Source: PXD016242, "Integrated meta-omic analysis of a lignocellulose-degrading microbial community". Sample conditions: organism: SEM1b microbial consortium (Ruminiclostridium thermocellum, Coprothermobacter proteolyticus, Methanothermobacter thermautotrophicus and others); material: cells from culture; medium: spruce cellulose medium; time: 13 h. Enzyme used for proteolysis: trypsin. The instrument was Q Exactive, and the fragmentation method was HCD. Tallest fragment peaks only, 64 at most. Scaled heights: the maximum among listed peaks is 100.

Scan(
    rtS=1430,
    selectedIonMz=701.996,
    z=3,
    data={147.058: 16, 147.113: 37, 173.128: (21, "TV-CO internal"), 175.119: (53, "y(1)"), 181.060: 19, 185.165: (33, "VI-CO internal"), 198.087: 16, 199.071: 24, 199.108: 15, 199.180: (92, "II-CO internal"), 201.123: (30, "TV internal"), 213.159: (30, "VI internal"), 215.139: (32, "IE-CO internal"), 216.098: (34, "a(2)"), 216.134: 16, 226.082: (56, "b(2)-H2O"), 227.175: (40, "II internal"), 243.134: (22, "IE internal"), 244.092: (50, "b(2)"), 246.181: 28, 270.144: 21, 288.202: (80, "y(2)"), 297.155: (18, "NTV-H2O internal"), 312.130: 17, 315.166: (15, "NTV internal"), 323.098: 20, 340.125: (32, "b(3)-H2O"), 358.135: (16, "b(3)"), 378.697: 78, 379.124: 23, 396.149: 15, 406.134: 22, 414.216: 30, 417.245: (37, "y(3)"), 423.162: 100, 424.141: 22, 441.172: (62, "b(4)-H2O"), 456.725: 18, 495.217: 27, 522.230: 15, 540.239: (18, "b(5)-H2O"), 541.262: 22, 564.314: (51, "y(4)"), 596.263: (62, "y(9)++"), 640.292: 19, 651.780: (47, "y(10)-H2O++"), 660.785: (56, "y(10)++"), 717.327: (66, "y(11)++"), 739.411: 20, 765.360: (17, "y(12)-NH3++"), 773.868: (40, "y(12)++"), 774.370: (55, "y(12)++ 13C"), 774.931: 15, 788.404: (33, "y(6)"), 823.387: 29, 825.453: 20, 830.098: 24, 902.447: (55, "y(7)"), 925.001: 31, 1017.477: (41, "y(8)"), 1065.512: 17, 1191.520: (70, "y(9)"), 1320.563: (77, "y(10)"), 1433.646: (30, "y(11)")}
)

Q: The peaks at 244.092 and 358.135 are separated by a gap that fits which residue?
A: The spacing comes out at 114.043. That corresponds to asparagine (N), residue mass 114.043.

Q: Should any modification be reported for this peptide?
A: Yes. Mods: propionamide on C9.

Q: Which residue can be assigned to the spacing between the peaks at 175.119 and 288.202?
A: Taking the difference yields 113.083, in agreement with leucine or isoleucine (L/I), residue mass 113.084.

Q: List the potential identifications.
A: ENNTVIIEC[Propionamide]DNSHFELR
Confidence: 0.90
Other candidates: none found